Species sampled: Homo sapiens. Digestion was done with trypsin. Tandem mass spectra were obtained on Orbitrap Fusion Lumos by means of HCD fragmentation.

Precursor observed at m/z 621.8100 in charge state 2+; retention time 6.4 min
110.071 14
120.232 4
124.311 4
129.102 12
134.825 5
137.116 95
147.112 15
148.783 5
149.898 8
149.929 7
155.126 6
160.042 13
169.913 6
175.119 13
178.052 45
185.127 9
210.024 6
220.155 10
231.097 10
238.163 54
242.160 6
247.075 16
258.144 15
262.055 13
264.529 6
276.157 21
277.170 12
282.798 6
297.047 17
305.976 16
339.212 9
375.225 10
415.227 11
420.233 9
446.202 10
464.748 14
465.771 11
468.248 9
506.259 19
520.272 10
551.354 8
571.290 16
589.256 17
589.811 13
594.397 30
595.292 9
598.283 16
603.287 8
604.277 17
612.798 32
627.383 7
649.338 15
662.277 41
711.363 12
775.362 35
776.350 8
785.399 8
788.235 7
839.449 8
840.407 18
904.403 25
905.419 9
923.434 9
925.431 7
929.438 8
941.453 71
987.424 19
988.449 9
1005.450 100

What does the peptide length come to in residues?
10 residues in total.

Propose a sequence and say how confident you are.
TK[Label:13C(6)15N(2)]TEISEM[Oxidation]NR[Label:13C(6)15N(4)] (99%)

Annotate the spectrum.
1005.45 (y8); 941.45 (y8-64); 238.16 (b2); 662.28 (y5); 775.36 (y6); 612.80 (precursor-18^2); 904.40 (y7); 840.41 (y7-64); 598.28 (y5-64); 571.29 (y9^2); 589.81 (precursor-64^2); 711.36 (y6-64); 220.16 (b2-18); 446.20 (y3); 468.25 (b4); 339.21 (b3); 185.13 (y1)

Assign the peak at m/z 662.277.
m/z 662.277 is due to y5, that is, the last 5 residues (SEMNR), charge 1+.